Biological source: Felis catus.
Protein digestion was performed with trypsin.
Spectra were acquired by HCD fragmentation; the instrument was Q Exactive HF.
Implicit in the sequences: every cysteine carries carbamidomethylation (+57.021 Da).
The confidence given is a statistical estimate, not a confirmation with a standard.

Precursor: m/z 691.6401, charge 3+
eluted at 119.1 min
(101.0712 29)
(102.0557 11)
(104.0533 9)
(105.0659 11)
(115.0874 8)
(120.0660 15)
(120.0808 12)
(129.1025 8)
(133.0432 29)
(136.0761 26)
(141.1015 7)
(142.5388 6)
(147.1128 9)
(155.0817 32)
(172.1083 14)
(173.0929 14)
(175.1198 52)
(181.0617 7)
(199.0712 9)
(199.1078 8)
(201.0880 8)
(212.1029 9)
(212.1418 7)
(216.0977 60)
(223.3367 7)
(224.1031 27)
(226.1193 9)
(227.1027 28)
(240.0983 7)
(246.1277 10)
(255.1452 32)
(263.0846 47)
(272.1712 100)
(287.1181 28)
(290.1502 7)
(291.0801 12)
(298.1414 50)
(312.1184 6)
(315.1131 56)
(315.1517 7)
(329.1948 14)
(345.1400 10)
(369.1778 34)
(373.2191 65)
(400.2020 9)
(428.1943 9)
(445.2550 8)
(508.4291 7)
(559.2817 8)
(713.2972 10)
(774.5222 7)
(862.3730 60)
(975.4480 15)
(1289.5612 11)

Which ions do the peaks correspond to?
- y1, 175.1198
- y2, 272.1712
- y3, 373.2191
- y5, 559.2817
- y8, 862.3730
- y9, 975.4480
- y12, 1289.5612
- b2, 216.0977
- b3, 345.1400
- y2-NH3, 255.1452
- b2-NH3, 199.0712
- PG internal, 155.0817
- EA-CO internal, 173.0929
- TP internal, 199.1078
- EA internal, 201.0880
- APG internal, 226.1193
- PE internal, 227.1027
- EAP internal, 298.1414
- PGC internal, 315.1131
- APEA internal, 369.1778
- PGCI internal, 428.1943
- Imm-Q, 101.0712
- Imm-E, 102.0557
- Imm-M, 104.0533
- Imm-C(cam), 133.0432

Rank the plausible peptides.
SQEAPEAAPGCIGDMADTPR (confidence 99%)

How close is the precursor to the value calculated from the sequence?
Error in ppm: +2.2 (calculated m/z 691.6386).

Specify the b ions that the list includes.
b2 and b3.

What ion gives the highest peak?
m/z 272.1712: y2, the last 2 residues (PR), charge 1+.